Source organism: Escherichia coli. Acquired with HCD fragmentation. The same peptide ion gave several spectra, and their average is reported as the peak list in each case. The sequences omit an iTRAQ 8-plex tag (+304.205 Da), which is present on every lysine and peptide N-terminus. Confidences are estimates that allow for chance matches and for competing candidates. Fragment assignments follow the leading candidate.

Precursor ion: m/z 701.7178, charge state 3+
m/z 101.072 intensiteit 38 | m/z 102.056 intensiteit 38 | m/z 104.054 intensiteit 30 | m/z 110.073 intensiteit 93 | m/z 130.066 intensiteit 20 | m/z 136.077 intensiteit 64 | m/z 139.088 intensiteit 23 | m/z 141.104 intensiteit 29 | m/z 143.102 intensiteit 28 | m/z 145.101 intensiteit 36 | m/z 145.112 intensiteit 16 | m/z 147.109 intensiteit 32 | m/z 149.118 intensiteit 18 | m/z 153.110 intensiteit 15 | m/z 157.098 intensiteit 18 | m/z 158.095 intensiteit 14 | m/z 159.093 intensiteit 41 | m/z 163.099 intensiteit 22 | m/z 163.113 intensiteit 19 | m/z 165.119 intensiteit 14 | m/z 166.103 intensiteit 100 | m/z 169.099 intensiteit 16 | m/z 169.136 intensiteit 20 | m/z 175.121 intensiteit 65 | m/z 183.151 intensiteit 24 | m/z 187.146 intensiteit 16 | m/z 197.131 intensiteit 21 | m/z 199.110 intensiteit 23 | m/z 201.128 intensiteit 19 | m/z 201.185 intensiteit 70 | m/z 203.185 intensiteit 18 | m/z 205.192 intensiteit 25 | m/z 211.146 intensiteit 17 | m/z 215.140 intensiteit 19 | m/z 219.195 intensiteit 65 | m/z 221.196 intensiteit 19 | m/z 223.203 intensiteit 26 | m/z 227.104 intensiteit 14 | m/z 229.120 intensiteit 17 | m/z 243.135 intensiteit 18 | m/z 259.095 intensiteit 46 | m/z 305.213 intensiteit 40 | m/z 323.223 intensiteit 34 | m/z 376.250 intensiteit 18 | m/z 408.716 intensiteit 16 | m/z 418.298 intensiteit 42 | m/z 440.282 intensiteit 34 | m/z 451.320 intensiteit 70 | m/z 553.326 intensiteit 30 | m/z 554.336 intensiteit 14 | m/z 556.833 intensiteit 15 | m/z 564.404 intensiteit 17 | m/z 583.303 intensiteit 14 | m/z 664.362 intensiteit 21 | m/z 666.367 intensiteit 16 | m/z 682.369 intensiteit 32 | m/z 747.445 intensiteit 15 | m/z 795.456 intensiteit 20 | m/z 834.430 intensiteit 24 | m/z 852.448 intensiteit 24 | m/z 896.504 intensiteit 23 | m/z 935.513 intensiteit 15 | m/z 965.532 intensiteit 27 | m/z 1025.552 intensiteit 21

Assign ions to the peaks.
y1 175.121
y5 553.326
y6 682.369
y7 795.456
y8 896.504
y9 1025.552
b3 664.362
b5 852.448
b6 965.532
y1-NH3 158.095
b5-H2O 834.430
E immonium 102.056
H immonium 110.073
cleaved tag 305.213
y5 M+1 554.336

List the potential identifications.
PFDTSLLETLEGLAHR (confidence 0.99)

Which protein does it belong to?
tRNA hydroxylation protein P (trhP, P76403), residues 317 to 332.

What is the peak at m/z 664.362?
m/z: 664.362 | Ion: b3 | Description: the first 3 residues (PFD), charge 1+

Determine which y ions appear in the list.
y1, y5, y6, y7, y8 and y9.